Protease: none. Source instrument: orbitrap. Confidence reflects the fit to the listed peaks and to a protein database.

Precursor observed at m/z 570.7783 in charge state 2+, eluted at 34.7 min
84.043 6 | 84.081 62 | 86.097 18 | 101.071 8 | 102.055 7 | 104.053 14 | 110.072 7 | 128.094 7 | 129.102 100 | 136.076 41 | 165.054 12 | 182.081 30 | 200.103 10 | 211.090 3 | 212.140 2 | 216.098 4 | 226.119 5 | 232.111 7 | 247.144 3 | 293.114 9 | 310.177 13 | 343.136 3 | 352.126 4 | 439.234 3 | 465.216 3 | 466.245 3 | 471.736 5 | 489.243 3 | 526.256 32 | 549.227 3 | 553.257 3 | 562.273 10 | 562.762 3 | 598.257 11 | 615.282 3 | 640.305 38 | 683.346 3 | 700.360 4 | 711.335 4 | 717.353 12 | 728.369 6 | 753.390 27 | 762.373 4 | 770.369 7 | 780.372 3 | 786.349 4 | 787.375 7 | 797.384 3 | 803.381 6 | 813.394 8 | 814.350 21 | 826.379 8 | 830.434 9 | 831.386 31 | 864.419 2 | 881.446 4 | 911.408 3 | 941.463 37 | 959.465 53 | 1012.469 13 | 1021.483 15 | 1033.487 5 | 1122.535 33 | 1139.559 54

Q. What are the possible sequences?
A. QSERNLCKY (prob. 99%)

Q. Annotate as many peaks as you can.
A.
  182.081 y1
  310.177 y2
  640.305 y5
  1012.469 y8
  216.098 b2
  615.282 b5
  728.369 b6
  831.386 b7
  959.465 b8
  598.257 b5-NH3
  711.335 b6-NH3
  814.350 b7-NH3
  941.463 b8-H2O
  101.071 a1
  803.381 a7
  562.273 p-NH3^2
  84.043 E-H2O immonium
  84.081 K-NH3 immonium
  86.097 L/I immonium
  102.055 E immonium
  136.076 Y immonium